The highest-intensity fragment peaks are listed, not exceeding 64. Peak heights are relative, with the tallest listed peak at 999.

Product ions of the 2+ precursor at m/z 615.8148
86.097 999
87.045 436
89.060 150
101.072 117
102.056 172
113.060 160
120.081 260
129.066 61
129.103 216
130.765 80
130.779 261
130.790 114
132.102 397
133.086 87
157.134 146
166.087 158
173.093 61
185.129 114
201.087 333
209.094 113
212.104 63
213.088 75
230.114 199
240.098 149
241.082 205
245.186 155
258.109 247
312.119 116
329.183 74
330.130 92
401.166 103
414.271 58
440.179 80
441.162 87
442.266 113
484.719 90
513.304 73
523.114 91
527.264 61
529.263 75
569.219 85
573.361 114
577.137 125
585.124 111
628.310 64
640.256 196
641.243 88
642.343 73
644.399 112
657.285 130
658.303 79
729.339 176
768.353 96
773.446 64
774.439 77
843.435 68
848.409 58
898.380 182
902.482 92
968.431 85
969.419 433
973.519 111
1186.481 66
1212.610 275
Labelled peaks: 132.102 (y1) | 245.186 (y2) | 573.361 (y5) | 644.399 (y6) | 773.446 (y7) | 902.482 (y8) | 973.519 (y9) | 258.109 (b2) | 240.098 (b2-18) | 241.082 (b2-17) | 312.119 (b3-17) | 440.179 (b4-18) | 441.162 (b4-17) | 569.219 (b5-18) | 640.256 (b6-18) | 641.243 (b6-17) | 768.353 (b7-18) | 898.380 (b8-17) | 968.431 (b9-18) | 969.419 (b9-17) | 484.719 (b9-18^2) | 101.072 (a1) | 230.114 (a2) | 157.134 (int. AL-28) | 173.093 (int. EA-28) | 185.129 (int. AL) | 201.087 (int. EA) | 329.183 (int. EAK) | 330.130 (int. EAE) | 401.166 (int. AEEA) | 442.266 (int. KEAL) | 86.097 (imm(L/I)) | 102.056 (imm(E))
Peptide candidates:
1) QEAEEAKEALL (near certain)
Mods: none
Molecular formula: C52H87N13O21
Monoisotopic mass: 1229.6139 Da
Precursor mass error: +0.9 ppm
Intensity explained: 59%
From protein: Moesin (MSN, P26038)
Location: 394-404
Observed mass: 1229.615 Da

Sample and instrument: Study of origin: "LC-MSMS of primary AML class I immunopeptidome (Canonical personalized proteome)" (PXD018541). The sample was prepared from Homo sapiens. The sample: material: leukemic blasts; clinical group: acute myeloid leukemia; extract: MHC class I peptides. Digestion enzyme: none used. Instrument of acquisition: Q Exactive HF.